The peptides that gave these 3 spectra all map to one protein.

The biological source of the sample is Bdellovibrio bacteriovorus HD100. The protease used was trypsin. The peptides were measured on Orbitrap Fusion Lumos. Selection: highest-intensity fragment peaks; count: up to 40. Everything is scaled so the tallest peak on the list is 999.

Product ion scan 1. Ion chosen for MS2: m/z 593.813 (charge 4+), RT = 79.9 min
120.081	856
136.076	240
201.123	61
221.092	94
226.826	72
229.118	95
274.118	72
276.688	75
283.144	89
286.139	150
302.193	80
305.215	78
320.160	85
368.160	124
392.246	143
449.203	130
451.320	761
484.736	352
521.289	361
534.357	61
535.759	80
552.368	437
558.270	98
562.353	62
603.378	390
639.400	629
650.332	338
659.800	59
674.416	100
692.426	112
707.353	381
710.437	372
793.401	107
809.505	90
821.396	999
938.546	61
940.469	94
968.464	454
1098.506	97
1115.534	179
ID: [TMTpro]-SEEGNFFYGVEVASTK[TMTpro]
Est. probability: 99%
Fragment matches: 120.081 [immonium F]; 136.076 [immonium Y]; 201.123 [internal-VE-CO]; 221.092 [internal-YG]; 229.118 [internal-VE]; 276.688 [y2++]; 286.139 [internal-GVE]; 305.215 [intact tag]; 320.160 [internal-YGV]; 368.160 [internal-FYG]; 392.246 [b1]; 449.203 [internal-YGVE]; 451.320 [y1]; 521.289 [b2]; 534.357 [y2-H2O]; 552.368 [y2]; 639.400 [y3]; 650.332 [b3]; 692.426 [y4-H2O]; 707.353 [b4]; 710.437 [y4]; 793.401 [a5]; 809.505 [y5]; 821.396 [b5]; 938.546 [y6]; 940.469 [a6]; 968.464 [b6]; 1098.506 [b7-NH3]; 1115.534 [b7]

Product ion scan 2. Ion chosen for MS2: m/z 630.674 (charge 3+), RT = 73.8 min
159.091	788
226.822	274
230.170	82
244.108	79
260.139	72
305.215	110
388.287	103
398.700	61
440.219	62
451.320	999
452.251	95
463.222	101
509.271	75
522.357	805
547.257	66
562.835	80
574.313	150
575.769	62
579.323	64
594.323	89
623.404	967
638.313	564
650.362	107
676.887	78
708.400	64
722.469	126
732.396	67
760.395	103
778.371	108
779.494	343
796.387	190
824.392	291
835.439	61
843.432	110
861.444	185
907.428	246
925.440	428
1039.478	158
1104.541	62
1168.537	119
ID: [TMTpro]-M[Oxidation]GEWTWGVTAK[TMTpro]
Est. probability: 99%
Fragment matches: 159.091 [immonium W]; 244.108 [internal-WG]; 305.215 [intact tag]; 451.320 [y1]; 452.251 [b1]; 509.271 [b2]; 522.357 [y2]; 574.313 [b3-CH4SO]; 623.404 [y3]; 638.313 [b3]; 722.469 [y4]; 760.395 [b4-CH4SO]; 779.494 [y5]; 824.392 [b4]; 861.444 [b5-CH4SO]; 907.428 [b5-H2O]; 925.440 [b5]; 1104.541 [b7-CH4SO]; 1168.537 [b7]
Likely co-fragmented peptide: [TMTpro]-MASFSSAANAAVAAYR, charge 3, m/z 631.33; its peaks: 579.323 [y5]; 594.323 [b3]; 650.362 [y6]; 835.439 [y8]

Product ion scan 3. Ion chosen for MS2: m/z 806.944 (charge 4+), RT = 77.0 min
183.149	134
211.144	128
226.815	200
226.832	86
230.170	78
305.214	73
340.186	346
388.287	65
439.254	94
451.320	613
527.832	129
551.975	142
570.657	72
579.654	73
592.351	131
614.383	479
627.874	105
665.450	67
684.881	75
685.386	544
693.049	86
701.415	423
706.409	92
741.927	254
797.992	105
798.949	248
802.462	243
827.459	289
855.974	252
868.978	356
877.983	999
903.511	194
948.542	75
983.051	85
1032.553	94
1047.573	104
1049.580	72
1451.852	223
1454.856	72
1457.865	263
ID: [TMTpro]-MSK[TMTpro]VEADLNGTPIEVETTSYK[TMTpro]
Est. probability: 99%
Fragment matches: 183.149 [internal-PI-CO]; 211.144 [internal-PI]; 305.214 [intact tag]; 340.186 [internal-PIE]; 439.254 [internal-PIEV]; 451.320 [y1]; 527.832 [b4++]; 592.351 [b5++]; 614.383 [y2]; 627.874 [b6++]; 685.386 [b7++]; 701.415 [y3]; 741.927 [b8++]; 798.949 [b9++]; 802.462 [y4]; 827.459 [b10++]; 868.978 [b11-H2O++]; 877.983 [b11++]; 903.511 [y5]; 983.051 [b13++]; 1032.553 [y6]; 1047.573 [b14++]

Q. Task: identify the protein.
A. Major outer membrane protein (Bd0427, Q6MQN4).

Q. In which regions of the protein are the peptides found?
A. MGEWTWGVTAK (125-135), MSKVEADLNGTPIEVETTSYK (213-233), SEEGNFFYGVEVASTK (243-258).

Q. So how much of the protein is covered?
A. covered=48; length=353 residues; coverage=14%